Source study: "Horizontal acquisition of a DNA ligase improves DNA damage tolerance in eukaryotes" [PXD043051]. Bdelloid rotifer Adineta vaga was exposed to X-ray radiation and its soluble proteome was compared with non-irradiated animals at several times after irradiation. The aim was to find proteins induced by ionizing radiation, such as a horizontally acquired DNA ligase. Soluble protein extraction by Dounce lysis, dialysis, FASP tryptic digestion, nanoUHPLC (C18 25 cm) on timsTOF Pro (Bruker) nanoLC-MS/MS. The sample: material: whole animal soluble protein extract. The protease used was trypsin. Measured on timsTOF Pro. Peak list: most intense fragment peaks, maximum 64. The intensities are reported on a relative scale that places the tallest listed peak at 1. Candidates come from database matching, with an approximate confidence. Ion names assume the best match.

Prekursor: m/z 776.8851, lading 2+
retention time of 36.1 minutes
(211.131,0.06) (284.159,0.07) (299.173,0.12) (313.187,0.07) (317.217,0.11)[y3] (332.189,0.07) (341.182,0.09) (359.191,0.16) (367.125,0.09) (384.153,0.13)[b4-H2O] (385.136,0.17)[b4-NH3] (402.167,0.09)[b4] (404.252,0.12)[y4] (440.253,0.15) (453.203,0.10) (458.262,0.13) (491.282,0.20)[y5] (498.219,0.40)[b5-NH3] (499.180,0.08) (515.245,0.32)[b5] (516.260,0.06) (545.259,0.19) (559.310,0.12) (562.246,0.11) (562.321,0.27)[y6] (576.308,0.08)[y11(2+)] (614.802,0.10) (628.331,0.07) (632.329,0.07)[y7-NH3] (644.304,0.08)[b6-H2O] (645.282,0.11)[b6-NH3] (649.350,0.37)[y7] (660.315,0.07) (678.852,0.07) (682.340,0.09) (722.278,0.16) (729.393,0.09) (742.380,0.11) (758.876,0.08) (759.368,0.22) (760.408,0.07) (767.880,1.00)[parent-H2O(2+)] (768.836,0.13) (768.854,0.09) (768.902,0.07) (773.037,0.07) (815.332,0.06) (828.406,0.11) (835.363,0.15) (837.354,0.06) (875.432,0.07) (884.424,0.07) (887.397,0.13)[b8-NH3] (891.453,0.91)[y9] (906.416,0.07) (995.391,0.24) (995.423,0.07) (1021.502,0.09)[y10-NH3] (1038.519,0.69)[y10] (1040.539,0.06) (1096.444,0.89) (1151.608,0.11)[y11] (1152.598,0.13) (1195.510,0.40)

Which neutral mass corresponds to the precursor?
The m/z less the proton mass (1.00728), all multiplied by 2, is 1551.756 Da.

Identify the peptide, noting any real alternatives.
QGSELFNQSASSGIK
Estimated probability: 99%
Alternatives: -

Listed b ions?
b4 and b5.

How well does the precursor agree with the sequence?
Error +1.8 ppm vs. calculated m/z 776.8837.

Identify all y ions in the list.
y3, y4, y5, y6, y7, y9, y10 and y11.

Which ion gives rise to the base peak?
m/z 767.880 = parent-H2O(2+); the whole peptide after loss of water.